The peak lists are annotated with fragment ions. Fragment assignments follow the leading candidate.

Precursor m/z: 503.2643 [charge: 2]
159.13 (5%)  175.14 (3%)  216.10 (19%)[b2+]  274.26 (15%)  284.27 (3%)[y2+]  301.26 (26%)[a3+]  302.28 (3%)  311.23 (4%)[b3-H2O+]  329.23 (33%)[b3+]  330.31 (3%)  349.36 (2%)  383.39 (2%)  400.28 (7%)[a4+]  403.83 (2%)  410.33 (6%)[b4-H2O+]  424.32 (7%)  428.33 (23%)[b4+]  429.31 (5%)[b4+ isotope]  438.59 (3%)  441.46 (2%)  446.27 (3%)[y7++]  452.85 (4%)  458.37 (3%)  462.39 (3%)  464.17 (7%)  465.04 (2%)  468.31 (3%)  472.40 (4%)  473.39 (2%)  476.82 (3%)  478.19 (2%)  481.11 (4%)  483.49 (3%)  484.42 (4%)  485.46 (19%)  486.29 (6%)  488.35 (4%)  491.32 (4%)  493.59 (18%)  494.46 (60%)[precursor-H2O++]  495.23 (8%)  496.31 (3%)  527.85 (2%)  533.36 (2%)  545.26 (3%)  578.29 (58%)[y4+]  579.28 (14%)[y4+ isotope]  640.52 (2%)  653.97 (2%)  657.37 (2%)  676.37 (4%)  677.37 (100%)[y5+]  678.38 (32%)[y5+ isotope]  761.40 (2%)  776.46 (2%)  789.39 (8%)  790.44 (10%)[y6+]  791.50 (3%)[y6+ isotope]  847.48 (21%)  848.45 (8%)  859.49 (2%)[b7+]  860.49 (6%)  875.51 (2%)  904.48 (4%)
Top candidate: NTIVYMHK
Probability correct: 99%
Not ruled out: none in contention
Mods: none
Chemical formula: C45H72N12O12S
Calculated monoisotopic mass: 1004.5113 Da
Explained intensity: 64%
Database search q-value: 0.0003

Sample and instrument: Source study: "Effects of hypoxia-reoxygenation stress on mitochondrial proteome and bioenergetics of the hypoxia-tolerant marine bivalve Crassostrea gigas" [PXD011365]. The biological material was derived from Magallana gigas. Experimental condition: material: gill mitochondria; extract: phosphoprotein-enriched mitochondrial proteins. Peptides were produced with trypsin as the protease. MS2 resolution: low (0.5 m/z tolerance).